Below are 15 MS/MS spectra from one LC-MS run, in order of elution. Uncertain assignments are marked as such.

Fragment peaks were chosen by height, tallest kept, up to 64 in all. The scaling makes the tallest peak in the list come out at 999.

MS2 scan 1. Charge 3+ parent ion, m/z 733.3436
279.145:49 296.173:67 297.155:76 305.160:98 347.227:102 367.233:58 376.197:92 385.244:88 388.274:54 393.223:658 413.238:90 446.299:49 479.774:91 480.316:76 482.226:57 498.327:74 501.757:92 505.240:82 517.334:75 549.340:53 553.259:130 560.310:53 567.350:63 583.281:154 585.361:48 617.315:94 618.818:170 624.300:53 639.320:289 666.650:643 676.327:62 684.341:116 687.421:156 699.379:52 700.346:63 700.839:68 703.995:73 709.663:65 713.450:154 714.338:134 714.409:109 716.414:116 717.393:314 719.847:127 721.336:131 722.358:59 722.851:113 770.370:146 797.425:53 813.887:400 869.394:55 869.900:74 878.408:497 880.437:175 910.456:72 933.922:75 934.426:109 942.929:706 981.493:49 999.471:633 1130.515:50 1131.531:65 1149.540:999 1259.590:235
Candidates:
* AQ[Deamidated]IEESTSDYDREKLQER (70%)
* AQIEESTSDYDREKLQER isolated at M+1 (25%)
The extra dalton could be deamidation or an isotope peak.
Assignments (first sequence): 479.774 = y7(2+) | 618.818 = y9(2+) | 666.650 = y16(3+) | 676.327 = y10(2+) | 709.663 = y17(3+) | 719.847 = y11(2+) | 770.370 = y12(2+) | 813.887 = y13(2+) | 869.394 = y14-H2O(2+) | 869.900 = y14-NH3(2+) | 878.408 = y14(2+) | 933.922 = y15-H2O(2+) | 934.426 = y15-H2O(2+) isotope | 942.929 = y15(2+) | 999.471 = y16(2+)

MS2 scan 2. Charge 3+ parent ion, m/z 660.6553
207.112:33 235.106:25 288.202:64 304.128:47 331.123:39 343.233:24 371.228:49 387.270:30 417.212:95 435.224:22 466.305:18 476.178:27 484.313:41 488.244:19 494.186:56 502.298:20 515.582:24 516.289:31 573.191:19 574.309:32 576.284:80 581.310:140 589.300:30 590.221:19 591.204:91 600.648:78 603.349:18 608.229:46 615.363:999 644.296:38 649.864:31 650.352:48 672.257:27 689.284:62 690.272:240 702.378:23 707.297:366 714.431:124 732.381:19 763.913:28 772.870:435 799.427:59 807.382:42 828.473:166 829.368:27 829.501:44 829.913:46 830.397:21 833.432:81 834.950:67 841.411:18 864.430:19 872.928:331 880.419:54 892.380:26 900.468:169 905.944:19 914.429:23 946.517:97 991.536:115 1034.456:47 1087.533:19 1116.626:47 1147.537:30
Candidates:
* SFSLPDDADPQRVTATMK isolated at M+1 (60%)
Assignments: 207.112 = a2 | 235.106 = b2 | 304.128 = b3-H2O | 417.212 = b4-H2O | 435.224 = b4 | 516.289 = y9(2+) | 650.352 = y6 | 772.870 = y14(2+) | 872.928 = y16(2+)

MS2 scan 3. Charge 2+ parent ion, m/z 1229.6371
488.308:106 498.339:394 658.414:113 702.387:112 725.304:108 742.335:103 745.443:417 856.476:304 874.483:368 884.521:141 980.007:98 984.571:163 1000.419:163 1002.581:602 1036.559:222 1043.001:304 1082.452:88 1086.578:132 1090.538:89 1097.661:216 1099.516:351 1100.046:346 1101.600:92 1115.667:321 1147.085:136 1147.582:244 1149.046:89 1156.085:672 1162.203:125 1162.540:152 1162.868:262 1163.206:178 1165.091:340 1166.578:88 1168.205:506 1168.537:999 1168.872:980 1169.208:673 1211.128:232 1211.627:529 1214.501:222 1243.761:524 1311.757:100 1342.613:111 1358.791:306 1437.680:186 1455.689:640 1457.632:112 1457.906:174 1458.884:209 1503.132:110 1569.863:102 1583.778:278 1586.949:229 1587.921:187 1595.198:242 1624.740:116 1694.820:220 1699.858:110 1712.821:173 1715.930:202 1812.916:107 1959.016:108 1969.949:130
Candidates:
* AGQEINEEEVDKIKESGIDIIK isolated at M+1 (99%)
Modifications: none
Assignments: 488.308 = y4 | 658.414 = y6 | 725.304 = b7-NH3 | 742.335 = b7 | 745.443 = y7 | 856.476 = y8-H2O | 874.483 = y8 | 980.007 = y17(2+) | 984.571 = y9-H2O | 1000.419 = b9 | 1002.581 = y9 | 1036.559 = y18(2+) | 1043.001 = b19(2+) | 1082.452 = b10-NH3 | 1090.538 = b20-H2O(2+) | 1097.661 = y10-H2O | 1115.667 = y10 | 1147.085 = b21-H2O(2+) | 1147.582 = b21-NH3(2+) | 1156.085 = b21(2+) | 1165.091 = y20(2+) | 1214.501 = b11 | 1243.761 = y11 | 1342.613 = b12 | 1358.791 = y12 | 1437.680 = b13-H2O | 1455.689 = b13 | 1569.863 = y14-NH3 | 1583.778 = b14 | 1694.820 = b15-H2O | 1712.821 = b15 | 1715.930 = y15 | 1959.016 = y17 | 1969.949 = b18

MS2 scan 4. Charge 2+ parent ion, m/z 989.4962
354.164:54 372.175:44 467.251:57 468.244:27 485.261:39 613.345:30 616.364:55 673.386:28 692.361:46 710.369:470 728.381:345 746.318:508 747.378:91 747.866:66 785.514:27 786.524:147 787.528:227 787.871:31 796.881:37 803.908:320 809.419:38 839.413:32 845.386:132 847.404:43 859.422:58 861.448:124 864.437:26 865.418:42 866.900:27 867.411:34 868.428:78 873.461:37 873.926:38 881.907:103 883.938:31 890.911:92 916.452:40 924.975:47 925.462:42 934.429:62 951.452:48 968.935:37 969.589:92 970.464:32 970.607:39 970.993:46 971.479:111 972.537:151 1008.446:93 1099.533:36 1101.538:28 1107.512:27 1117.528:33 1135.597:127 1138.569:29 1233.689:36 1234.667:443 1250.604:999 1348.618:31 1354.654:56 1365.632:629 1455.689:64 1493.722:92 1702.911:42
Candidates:
* EIELKDPYENMGAQ[Deamidated]LVK (95%)
Modifications: deamidation on Q14
Assignments: 354.164 = b3-H2O | 372.175 = b3 | 467.251 = b4-H2O | 485.261 = b4 | 613.345 = b5 | 616.364 = y6 | 710.369 = b6-H2O | 728.381 = b6 | 803.908 = y14(2+) | 859.422 = y15-H2O(2+) | 861.448 = y8 | 866.900 = b15(2+) | 868.428 = y15(2+) | 916.452 = b16(2+) | 924.975 = y16(2+) | 971.479 = b8-NH3 | 1099.533 = b9-H2O | 1117.528 = b9 | 1250.604 = y11 | 1348.618 = y12-NH3 | 1365.632 = y12 | 1493.722 = y13

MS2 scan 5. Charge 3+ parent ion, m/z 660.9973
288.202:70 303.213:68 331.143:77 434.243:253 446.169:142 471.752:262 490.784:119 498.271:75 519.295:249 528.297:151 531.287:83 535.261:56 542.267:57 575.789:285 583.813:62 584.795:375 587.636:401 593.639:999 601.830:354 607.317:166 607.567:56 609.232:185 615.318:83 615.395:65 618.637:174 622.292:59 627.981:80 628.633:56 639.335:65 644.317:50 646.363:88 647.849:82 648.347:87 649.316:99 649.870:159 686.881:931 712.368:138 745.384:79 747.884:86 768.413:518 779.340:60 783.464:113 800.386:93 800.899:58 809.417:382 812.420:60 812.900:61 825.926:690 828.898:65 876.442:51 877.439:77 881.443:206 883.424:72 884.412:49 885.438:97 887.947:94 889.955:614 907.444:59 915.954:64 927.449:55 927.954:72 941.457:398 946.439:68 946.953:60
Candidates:
* VCQDYGLFIPEANIN[Deamidated]KR (55%)
* VCQDYGLFIPEAN[Deamidated]INKR (40%)
The fragments leave the site open.
Assignments (first sequence): 303.213 = y2 | 331.143 = b3 | 446.169 = b4 | 471.752 = y8(2+) | 519.295 = y9-H2O(2+) | 528.297 = y9(2+) | 593.639 = y15(3+) | 601.830 = y10(2+) | 609.232 = b5 | 686.881 = y12(2+) | 768.413 = y13(2+) | 779.340 = b7 | 825.926 = y14(2+) | 881.443 = y15-NH3(2+) | 889.955 = y15(2+) | 941.457 = y16(2+)

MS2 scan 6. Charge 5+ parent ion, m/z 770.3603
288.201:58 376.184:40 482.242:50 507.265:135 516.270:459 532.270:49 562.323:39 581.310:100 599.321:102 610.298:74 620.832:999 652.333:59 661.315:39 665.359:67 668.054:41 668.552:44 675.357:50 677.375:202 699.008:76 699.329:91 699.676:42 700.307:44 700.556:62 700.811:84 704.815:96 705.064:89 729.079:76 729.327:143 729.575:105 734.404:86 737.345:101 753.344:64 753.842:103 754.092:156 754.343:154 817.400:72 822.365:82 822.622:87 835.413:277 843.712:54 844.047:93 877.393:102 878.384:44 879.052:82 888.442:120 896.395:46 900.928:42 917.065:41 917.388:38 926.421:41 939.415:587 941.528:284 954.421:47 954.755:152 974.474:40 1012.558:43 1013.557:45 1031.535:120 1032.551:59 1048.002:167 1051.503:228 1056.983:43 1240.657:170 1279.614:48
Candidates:
* DTAEGETGHAFGHFDFLKEVGDPATGEPVGDTSTNLK isolated at M+1 (60%)
Assignments: 376.184 = internal DFL | 507.265 = y10-H2O(2+) | 516.270 = y10(2+) | 562.323 = y5 | 817.400 = y8-H2O | 835.413 = y8 | 843.712 = b24(3+) | 844.047 = b24(3+) isotope | 877.393 = b25(3+) | 896.395 = b26(3+) | 939.415 = b27(3+) | 1031.535 = y10

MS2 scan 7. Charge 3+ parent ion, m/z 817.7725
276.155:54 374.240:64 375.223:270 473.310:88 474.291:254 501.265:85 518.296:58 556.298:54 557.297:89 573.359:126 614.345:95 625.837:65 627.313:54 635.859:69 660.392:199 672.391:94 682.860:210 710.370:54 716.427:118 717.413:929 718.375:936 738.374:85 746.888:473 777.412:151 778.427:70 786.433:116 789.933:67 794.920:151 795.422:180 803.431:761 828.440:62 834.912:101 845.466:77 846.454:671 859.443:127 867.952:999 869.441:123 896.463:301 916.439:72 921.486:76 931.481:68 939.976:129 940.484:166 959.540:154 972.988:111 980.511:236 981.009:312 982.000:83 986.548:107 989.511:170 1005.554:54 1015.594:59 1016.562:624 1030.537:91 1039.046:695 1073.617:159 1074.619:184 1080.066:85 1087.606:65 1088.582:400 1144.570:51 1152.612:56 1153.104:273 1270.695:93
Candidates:
* ALEEPLRQIAQ[Deamidated]NAGLEGSVVVQ[Deamidated]K (50%)
* ALEEPLRQ[Deamidated]IAQNAGLEGSVVVQ[Deamidated]K (40%)
The fragments leave the site open.
Assignments (first sequence): 276.155 = y2 | 375.223 = y3 | 474.291 = y4 | 573.359 = y5 | 625.837 = b11(2+) | 660.392 = y6 | 682.860 = b12(2+) | 717.413 = y7 | 718.375 = b13(2+) | 738.374 = b14-NH3(2+) | 746.888 = b14(2+) | 794.920 = b15-NH3(2+) | 795.422 = b15-NH3(2+) isotope | 803.431 = b15(2+) | 828.440 = y8-H2O | 846.454 = y8 | 859.443 = b16-NH3(2+) | 867.952 = b16(2+) | 896.463 = b17(2+) | 939.976 = b18(2+) | 940.484 = b18(2+) isotope | 959.540 = y9 | 980.511 = b19-H2O(2+) | 981.009 = b19-H2O(2+) isotope | 989.511 = b19(2+) | 1016.562 = y10 | 1030.537 = b20-NH3(2+) | 1039.046 = b20(2+) | 1080.066 = b21-NH3(2+) | 1087.606 = y11 | 1088.582 = b21(2+) | 1153.104 = b22(2+)

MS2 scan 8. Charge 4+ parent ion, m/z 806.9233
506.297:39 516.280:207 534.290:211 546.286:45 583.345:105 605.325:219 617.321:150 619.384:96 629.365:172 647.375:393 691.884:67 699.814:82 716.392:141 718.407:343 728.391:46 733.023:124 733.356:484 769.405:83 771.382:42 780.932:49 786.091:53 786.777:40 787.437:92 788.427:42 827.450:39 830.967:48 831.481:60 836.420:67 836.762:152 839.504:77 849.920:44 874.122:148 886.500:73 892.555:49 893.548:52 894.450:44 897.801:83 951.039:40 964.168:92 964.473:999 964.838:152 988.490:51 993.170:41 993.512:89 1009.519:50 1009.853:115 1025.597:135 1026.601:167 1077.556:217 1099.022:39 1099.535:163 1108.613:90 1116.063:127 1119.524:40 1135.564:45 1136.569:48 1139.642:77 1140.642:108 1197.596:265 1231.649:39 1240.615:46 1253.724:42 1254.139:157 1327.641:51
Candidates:
* VVEN[Deamidated]GIAKPEIVYLSAMDGDKYIIAQASTK (60%)
Assignments: 516.280 = y5-H2O | 534.290 = y5 | 605.325 = y6 | 718.407 = y7 | 836.420 = b23(3+) | 836.762 = b23(3+) isotope | 849.920 = y16(2+) | 874.122 = b24(3+) | 897.801 = b25(3+) | 964.168 = b27(3+) | 993.170 = b28(3+) | 993.512 = b28(3+) isotope | 1009.519 = y28(3+) | 1009.853 = y28(3+) isotope | 1116.063 = b21(2+) | 1197.596 = b22(2+) | 1254.139 = b23(2+)

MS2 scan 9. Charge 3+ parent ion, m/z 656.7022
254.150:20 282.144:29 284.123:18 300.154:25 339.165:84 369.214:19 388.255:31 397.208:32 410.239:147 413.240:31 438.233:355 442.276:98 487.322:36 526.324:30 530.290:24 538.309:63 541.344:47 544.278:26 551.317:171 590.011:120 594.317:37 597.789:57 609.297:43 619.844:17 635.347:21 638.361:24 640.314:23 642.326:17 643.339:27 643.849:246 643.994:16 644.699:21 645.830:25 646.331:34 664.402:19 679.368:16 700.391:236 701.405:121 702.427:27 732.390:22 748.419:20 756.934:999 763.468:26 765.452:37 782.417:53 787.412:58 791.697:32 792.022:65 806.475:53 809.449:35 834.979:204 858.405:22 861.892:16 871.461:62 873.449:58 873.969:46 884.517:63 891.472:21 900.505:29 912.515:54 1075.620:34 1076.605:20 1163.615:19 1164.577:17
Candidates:
* EAVGVLIVQEEKN[Deamidated]AVGALK (90%)
Modifications: deamidation on N13
Assignments: 282.144 = b3-H2O | 300.154 = b3 | 339.165 = b4-H2O | 388.255 = y4 | 438.233 = b5-H2O | 487.322 = y5 | 530.290 = y10(2+) | 551.317 = b6-H2O | 590.011 = y17(3+) | 594.317 = y11(2+) | 643.849 = y12(2+) | 664.402 = b7-H2O | 700.391 = y13(2+) | 732.390 = b14-H2O(2+) | 748.419 = y14-NH3(2+) | 756.934 = y14(2+) | 763.468 = b8-H2O | 782.417 = b15-NH3(2+) | 806.475 = y15(2+) | 834.979 = y16(2+) | 884.517 = y17(2+) | 912.515 = y9-H2O

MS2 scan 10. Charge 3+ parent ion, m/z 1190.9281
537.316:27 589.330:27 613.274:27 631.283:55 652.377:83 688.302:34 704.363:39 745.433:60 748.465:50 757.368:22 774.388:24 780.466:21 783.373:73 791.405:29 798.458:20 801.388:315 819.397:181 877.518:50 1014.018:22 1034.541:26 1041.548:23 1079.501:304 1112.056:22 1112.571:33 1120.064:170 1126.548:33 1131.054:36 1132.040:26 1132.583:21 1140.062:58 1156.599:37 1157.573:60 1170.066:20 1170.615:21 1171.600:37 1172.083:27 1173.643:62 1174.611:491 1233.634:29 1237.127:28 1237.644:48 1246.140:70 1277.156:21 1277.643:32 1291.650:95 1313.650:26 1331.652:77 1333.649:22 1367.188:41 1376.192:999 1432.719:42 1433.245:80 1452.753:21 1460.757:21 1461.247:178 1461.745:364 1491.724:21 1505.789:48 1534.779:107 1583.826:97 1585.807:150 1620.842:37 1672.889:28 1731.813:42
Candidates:
* AGSGGATFGIPTSAGVPDAVVHDTIVLPYN[Deamidated]DTEALR isolated at M+1 (75%)
Assignments: 589.330 = y5 | 631.283 = b8-H2O | 688.302 = b9-H2O | 704.363 = y6 | 791.405 = a10 | 801.388 = b10-H2O | 819.397 = b10 | 1014.018 = y18(2+) | 1079.501 = y9 | 1120.064 = y20(2+) | 1131.054 = b25-H2O(2+) | 1140.062 = b25(2+) | 1157.573 = b14-H2O | 1233.634 = y23(2+) | 1237.127 = b27-H2O(2+) | 1246.140 = b27(2+) | 1277.156 = y24(2+) | 1291.650 = y11 | 1313.650 = b16-H2O | 1331.652 = b16 | 1367.188 = b29-H2O(2+) | 1376.192 = b29(2+) | 1432.719 = y27(2+) | 1452.753 = y28-NH3(2+) | 1461.247 = y28(2+) | 1461.745 = y28(2+) isotope | 1505.789 = y13 | 1534.779 = y29(2+) | 1620.842 = y14

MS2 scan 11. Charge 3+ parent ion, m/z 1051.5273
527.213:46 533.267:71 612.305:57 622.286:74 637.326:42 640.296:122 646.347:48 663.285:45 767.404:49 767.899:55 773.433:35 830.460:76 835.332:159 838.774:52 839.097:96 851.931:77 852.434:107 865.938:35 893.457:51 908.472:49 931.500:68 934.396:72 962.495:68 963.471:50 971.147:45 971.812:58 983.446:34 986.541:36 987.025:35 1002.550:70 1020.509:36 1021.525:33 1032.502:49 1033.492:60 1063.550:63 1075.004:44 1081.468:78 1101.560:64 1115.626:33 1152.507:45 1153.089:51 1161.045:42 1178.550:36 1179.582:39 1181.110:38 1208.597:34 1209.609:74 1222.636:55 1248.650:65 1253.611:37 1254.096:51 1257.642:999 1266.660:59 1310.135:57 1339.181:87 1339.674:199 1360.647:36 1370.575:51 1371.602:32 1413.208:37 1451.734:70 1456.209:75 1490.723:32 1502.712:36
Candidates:
* SVYLSTRPEGSVGSDENWALATGALEEALK isolated at M+2 (60%)
Assignments: 773.433 = y7 | 830.460 = y8 | 865.938 = y16(2+) | 931.500 = y9 | 1002.550 = y10 | 1075.004 = b20(2+) | 1115.626 = y11 | 1161.045 = b22(2+) | 1502.712 = b29(2+)

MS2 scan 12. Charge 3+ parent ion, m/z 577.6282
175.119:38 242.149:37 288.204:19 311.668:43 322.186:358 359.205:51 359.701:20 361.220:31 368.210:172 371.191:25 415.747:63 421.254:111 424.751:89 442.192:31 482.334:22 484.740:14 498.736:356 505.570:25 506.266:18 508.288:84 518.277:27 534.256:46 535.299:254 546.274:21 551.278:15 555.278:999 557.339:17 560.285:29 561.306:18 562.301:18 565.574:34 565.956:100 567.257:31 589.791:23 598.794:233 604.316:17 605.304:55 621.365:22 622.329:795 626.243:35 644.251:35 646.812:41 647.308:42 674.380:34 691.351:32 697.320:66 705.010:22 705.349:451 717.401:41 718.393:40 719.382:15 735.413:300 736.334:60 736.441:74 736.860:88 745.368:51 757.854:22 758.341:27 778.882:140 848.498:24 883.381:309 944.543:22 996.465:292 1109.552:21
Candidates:
* LQEYYGEILSNVFR (99%)
Modifications: none
Assignments: 175.119 = y1 | 242.149 = b2 | 311.668 = y5(2+) | 322.186 = y2 | 359.205 = y6-H2O(2+) | 359.701 = y6-NH3(2+) | 368.210 = y6(2+) | 371.191 = b3 | 415.747 = y7-H2O(2+) | 421.254 = y3 | 424.751 = y7(2+) | 518.277 = y4-NH3 | 534.256 = b4 | 535.299 = y4 | 604.316 = y5-H2O | 605.304 = y5-NH3 | 622.329 = y5 | 697.320 = b5 | 717.401 = y6-H2O | 718.393 = y6-NH3 | 735.413 = y6 | 736.334 = b6-H2O | 736.860 = y12-NH3(2+) | 745.368 = y12(2+) | 848.498 = y7 | 883.381 = b7 | 996.465 = b8 | 1109.552 = b9

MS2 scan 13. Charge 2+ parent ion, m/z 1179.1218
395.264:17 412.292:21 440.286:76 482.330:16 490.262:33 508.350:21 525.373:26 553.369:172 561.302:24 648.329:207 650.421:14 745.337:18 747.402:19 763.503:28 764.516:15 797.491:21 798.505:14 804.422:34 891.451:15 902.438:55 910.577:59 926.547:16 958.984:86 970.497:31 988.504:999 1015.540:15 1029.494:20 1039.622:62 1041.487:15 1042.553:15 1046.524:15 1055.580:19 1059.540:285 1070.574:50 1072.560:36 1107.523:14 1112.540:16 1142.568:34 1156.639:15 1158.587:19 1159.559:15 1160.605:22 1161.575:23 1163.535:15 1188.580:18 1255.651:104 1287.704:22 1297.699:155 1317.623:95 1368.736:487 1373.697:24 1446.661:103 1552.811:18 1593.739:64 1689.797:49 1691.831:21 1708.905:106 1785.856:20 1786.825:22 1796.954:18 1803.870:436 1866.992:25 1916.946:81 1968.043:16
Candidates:
* AAALILPLFEEEAPSGVSATVDR isolated at M+1 (99%)
Modifications: none
Assignments: 412.292 = a5 | 440.286 = b5 | 490.262 = y4 | 525.373 = a6 | 553.369 = b6 | 561.302 = y5 | 648.329 = y6 | 650.421 = b7 | 745.337 = internal PLFEEE | 747.402 = y7 | 763.503 = b8 | 804.422 = y8 | 891.451 = y9 | 902.438 = y17(2+) | 910.577 = b9 | 958.984 = y18(2+) | 970.497 = y10-H2O | 988.504 = y10 | 1015.540 = y19(2+) | 1039.622 = b10 | 1059.540 = y11 | 1188.580 = y12 | 1297.699 = b12 | 1317.623 = y13 | 1368.736 = b13 | 1446.661 = y14 | 1552.811 = b15 | 1593.739 = y15 | 1689.797 = y16-NH3 | 1708.905 = b17 | 1785.856 = y17-H2O | 1786.825 = y17-NH3 | 1803.870 = y17 | 1866.992 = b19 | 1916.946 = y18 | 1968.043 = b20

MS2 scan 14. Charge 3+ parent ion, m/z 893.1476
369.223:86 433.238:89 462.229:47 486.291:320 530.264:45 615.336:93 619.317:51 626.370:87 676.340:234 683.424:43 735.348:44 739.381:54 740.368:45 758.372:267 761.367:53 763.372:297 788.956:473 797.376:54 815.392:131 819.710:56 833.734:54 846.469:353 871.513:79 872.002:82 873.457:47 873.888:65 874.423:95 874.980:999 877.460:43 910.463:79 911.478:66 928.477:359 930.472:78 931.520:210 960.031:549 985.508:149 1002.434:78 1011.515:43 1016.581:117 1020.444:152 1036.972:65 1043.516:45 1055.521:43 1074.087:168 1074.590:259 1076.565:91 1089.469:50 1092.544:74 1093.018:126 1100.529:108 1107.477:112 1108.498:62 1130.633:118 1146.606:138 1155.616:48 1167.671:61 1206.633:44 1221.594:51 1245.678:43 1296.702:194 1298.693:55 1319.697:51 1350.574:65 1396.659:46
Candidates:
* GMDIIN[Deamidated]LGIGDPDLPTLAPVVEAARK isolated at M+1 (90%)
Modifications: deamidation on N6
Assignments: 530.264 = b5 | 626.370 = y12(2+) | 740.368 = b7-H2O | 758.372 = b7 | 788.956 = y15(2+) | 815.392 = b8 | 846.469 = y16(2+) | 874.980 = y17(2+) | 910.463 = b9-H2O | 928.477 = b9 | 931.520 = y18(2+) | 960.031 = y19(2+) | 985.508 = b10 | 1016.581 = y20(2+) | 1074.087 = y21(2+) | 1074.590 = y21(2+) isotope | 1100.529 = b11 | 1130.633 = y22(2+)

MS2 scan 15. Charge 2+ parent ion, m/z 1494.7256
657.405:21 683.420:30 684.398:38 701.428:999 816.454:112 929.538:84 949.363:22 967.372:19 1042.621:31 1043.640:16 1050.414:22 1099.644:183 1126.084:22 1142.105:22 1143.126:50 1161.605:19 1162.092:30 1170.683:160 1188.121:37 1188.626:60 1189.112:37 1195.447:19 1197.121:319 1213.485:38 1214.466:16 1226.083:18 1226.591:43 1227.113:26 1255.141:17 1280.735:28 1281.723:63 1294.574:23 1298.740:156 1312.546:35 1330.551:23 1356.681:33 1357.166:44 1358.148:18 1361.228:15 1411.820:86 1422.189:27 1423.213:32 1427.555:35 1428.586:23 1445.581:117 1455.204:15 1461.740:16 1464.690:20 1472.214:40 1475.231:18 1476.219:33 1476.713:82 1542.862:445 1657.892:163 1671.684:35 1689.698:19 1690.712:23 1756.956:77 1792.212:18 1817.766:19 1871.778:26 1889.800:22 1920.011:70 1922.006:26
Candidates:
* GSMGFDAATETYVDMIQAGIIDPTKVTR isolated at M+1 (99%)
Modifications: none
Assignments: 683.420 = y6-H2O | 684.398 = y6-NH3 | 701.428 = y6 | 816.454 = y7 | 929.538 = y8 | 949.363 = b10-H2O | 967.372 = b10 | 1042.621 = y9 | 1050.414 = b11-H2O | 1099.644 = y10 | 1126.084 = y20(2+) | 1161.605 = y21(2+) | 1170.683 = y11 | 1188.121 = y22-H2O(2+) | 1188.626 = y22-H2O(2+) isotope | 1197.121 = y22(2+) | 1213.485 = b12-H2O | 1280.735 = y12-H2O | 1281.723 = y12-NH3 | 1298.740 = y12 | 1312.546 = b13-H2O | 1330.551 = b13 | 1356.681 = y25(2+) | 1411.820 = y13 | 1422.189 = y26(2+) | 1445.581 = b14 | 1542.862 = y14 | 1657.892 = y15 | 1671.684 = b16-H2O | 1689.698 = b16 | 1690.712 = b16 isotope | 1756.956 = y16 | 1817.766 = b17 | 1871.778 = b18-NH3 | 1920.011 = y17

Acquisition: Protein cleavage by trypsin. The measurements used LTQ Orbitrap Velos as the mass spectrometer and CID for fragmentation.